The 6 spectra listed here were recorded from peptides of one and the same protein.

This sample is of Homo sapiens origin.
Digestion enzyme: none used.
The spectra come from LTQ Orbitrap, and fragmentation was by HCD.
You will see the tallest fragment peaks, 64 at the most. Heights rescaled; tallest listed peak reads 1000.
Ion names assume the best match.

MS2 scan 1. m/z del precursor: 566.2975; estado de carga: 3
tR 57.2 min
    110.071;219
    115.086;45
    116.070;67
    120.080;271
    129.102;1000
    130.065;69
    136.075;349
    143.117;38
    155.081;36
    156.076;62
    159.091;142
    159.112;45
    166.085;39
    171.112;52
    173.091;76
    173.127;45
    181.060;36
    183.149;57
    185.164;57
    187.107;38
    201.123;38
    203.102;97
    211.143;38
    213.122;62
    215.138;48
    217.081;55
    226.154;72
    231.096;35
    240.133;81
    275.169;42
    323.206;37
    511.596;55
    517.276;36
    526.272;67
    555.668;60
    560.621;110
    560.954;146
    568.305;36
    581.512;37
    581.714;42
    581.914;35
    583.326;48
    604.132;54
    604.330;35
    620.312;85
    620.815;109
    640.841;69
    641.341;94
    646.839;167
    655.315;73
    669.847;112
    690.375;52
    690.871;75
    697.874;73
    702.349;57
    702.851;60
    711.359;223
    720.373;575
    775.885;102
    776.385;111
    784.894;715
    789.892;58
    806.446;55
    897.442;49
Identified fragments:
m/z 166.085: y1
m/z 526.272: y4
m/z 655.315: y5
m/z 897.442: y7
m/z 620.312: y9++
m/z 669.847: y10++
m/z 720.373: y11++
m/z 784.894: y12++
m/z 711.359: y11-H2O++
m/z 775.885: y12-H2O++
m/z 776.385: y12-NH3++
m/z 240.133: b2-H2O
m/z 560.621: parent-NH3+++
m/z 120.080: imm(F)
m/z 159.091: imm(W)
m/z 560.954: parent-NH3+++ M+1
m/z 620.815: y9++ M+1
Potential peptides:
1. KETVWRLEEFGRF - confident, 99%

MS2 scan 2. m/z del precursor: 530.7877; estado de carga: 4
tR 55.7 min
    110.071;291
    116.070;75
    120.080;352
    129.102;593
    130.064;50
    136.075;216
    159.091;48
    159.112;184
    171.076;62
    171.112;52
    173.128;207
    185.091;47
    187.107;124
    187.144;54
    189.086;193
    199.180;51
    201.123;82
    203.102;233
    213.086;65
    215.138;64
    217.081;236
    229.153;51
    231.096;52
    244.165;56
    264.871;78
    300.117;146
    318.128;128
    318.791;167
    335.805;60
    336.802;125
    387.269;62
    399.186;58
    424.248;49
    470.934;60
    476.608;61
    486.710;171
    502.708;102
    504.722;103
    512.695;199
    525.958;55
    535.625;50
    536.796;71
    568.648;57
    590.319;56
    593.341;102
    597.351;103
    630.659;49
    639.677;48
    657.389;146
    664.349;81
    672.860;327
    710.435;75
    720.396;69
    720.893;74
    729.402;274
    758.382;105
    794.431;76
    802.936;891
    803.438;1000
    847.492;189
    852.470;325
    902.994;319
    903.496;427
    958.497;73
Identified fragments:
m/z 597.351: y4
m/z 710.435: y5
m/z 847.492: y6
m/z 424.248: y6++
m/z 672.860: y10++
m/z 729.402: y11++
m/z 802.936: y12++
m/z 535.625: y12+++
m/z 852.470: y13++
m/z 568.648: y13+++
m/z 902.994: y14++
m/z 187.107: b2
m/z 664.349: y10-NH3++
m/z 720.396: y11-H2O++
m/z 720.893: y11-NH3++
m/z 399.186: b4-H2O
m/z 159.112: a2
m/z 173.128: int. TV-CO
m/z 189.086: int. SE-CO
m/z 201.123: int. TV
m/z 203.102: int. ET-CO
m/z 213.086: int. ET-H2O
m/z 217.081: int. SE
m/z 231.096: int. ET
m/z 300.117: int. SET-H2O
m/z 318.128: int. SET
m/z 110.071: imm(H)
m/z 120.080: imm(F)
m/z 803.438: y12++ M+1
m/z 903.496: y14++ M+1
Potential peptides:
1. VSETVFLPREDHLFRKF - confident, 99%

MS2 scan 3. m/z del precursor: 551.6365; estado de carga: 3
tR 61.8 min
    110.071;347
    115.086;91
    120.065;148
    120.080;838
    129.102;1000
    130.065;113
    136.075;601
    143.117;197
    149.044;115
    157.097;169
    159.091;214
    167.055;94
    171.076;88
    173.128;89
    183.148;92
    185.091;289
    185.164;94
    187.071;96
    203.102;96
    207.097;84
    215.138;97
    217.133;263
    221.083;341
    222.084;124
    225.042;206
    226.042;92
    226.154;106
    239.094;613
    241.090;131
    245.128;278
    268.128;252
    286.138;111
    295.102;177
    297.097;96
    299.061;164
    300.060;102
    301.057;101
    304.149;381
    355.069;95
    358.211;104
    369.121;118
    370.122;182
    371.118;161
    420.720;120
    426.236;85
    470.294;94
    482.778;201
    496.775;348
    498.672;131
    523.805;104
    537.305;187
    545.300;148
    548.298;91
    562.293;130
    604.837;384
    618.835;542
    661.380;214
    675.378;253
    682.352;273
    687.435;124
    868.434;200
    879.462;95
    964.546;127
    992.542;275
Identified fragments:
m/z 120.065: y1
m/z 207.097: y2
m/z 304.149: y3
m/z 879.462: b6
m/z 992.542: b7
m/z 496.775: b7++
m/z 545.300: b8++
m/z 618.835: b9++
m/z 675.378: b10++
m/z 286.138: y3-H2O
m/z 964.546: a7
m/z 358.211: int. LPF
m/z 110.071: imm(H)
m/z 120.080: imm(F)
m/z 136.075: imm(Y)
Potential peptides:
1. FRKFHYLPFLPST - confident, 99%

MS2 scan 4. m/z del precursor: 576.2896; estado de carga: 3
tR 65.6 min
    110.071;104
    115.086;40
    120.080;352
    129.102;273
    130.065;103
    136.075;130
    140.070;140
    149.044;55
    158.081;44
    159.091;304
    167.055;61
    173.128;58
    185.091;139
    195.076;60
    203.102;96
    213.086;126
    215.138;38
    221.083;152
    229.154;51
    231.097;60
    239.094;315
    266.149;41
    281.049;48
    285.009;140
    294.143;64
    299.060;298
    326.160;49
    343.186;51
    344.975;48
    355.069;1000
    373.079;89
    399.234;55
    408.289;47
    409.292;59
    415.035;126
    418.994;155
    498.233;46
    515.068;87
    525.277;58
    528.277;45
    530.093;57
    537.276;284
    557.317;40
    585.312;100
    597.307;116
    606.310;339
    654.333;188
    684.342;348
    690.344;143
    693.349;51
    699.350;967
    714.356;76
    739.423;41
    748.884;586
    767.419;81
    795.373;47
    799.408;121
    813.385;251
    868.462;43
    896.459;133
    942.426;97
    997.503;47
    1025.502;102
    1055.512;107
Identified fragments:
m/z 537.276: y5
m/z 684.342: y6
m/z 813.385: y7
m/z 942.426: y8
m/z 1055.512: y9
m/z 606.310: y10++
m/z 699.350: y11++
m/z 748.884: y12++
m/z 799.408: y13++
m/z 231.097: b2
m/z 795.373: y7-H2O
m/z 597.307: y10-H2O++
m/z 690.344: y11-H2O++
m/z 213.086: b2-H2O
m/z 498.233: b4-H2O
m/z 654.333: b5-H2O
m/z 767.419: b6-H2O
m/z 896.459: b7-H2O
m/z 1025.502: b8-H2O
m/z 693.349: b11-H2O++
m/z 203.102: a2
m/z 343.186: int. WR
m/z 399.234: int. RLE
m/z 528.277: int. RLEE
m/z 585.312: int. WRLE
m/z 120.080: imm(F)
m/z 159.091: imm(W)
Potential peptides:
1. ETVWRLEEFGRFAS - confident, 99%

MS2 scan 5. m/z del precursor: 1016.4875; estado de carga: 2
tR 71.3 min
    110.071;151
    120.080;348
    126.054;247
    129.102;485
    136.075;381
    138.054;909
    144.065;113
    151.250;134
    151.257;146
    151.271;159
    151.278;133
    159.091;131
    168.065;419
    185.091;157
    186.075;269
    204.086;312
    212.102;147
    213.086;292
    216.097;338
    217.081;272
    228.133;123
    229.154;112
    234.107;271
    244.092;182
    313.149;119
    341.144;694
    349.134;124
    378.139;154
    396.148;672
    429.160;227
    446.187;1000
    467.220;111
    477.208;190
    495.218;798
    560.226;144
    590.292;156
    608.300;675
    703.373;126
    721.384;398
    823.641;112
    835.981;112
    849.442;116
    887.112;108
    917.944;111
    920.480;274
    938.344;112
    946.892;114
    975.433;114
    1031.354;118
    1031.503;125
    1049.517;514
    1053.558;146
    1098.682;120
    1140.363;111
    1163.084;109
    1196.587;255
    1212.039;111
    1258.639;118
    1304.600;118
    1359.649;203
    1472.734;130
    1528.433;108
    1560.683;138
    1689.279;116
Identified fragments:
m/z 234.107: y2
m/z 349.134: y3
m/z 446.187: y4
m/z 560.226: y5
m/z 396.148: b3
m/z 495.218: b4
m/z 608.300: b5
m/z 721.384: b6
m/z 849.442: b7
m/z 920.480: b8
m/z 1049.517: b9
m/z 1196.587: b10
m/z 1359.649: b11
m/z 1472.734: b12
m/z 216.097: y2-H2O
m/z 217.081: y2-NH3
m/z 429.160: y4-NH3
m/z 378.139: b3-H2O
m/z 477.208: b4-H2O
m/z 590.292: b5-H2O
m/z 703.373: b6-H2O
m/z 1031.503: b9-H2O
m/z 467.220: a4
m/z 185.091: int. PD-CO
m/z 212.102: int. NP
m/z 213.086: int. PD
m/z 228.133: int. LN
m/z 244.092: int. DQ
m/z 341.144: int. PDQ
m/z 110.071: imm(H)
m/z 120.080: imm(F)
m/z 136.075: imm(Y)
Potential peptides:
1. EEHVIIQAEFYLNPDQS - confident, 99%

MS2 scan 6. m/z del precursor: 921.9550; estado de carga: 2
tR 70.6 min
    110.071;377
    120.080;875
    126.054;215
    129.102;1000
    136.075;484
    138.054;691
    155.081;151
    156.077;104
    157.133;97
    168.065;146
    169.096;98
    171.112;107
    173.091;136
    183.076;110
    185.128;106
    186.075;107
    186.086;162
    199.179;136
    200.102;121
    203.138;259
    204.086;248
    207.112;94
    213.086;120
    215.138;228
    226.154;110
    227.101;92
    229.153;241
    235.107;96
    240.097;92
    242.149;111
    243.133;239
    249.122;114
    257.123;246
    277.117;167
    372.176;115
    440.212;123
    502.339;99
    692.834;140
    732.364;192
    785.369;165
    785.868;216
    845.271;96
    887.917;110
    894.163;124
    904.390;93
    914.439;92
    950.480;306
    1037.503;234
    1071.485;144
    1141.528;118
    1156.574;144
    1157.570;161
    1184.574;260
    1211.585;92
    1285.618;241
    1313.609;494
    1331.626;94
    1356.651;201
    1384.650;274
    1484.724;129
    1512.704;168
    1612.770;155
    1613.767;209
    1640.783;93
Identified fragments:
m/z 203.138: y2
m/z 243.133: b2
m/z 372.176: b3
m/z 732.364: b6
m/z 950.480: b8
m/z 1037.503: b9
m/z 1184.574: b10
m/z 1313.609: b11
m/z 1384.650: b12
m/z 692.834: b12++
m/z 1512.704: b13
m/z 785.369: b14++
m/z 1640.783: b15
m/z 185.128: y2-H2O
m/z 215.138: a2
m/z 1156.574: a10
m/z 1285.618: a11
m/z 1356.651: a12
m/z 1612.770: a15
m/z 242.149: int. GAL
m/z 257.123: int. AQG
m/z 120.080: imm(F)
m/z 785.868: b14++ M+1
m/z 1157.570: a10 M+1
m/z 1613.767: a15 M+1
Potential peptides:
1. LEEFGRFASFEAQGALA - confident, 99%

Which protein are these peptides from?
HLA class II histocompatibility antigen, DR alpha chain (HLA-DRA, P01903).

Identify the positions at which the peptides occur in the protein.
EEHVIIQAEFYLNPDQS (28-44), KETVWRLEEFGRF (64-76), ETVWRLEEFGRFAS (65-78), LEEFGRFASFEAQGALA (70-86), VSETVFLPREDHLFRKF (157-173), FRKFHYLPFLPST (170-182).

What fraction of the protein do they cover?
They cover 66 of 254 residues (26%).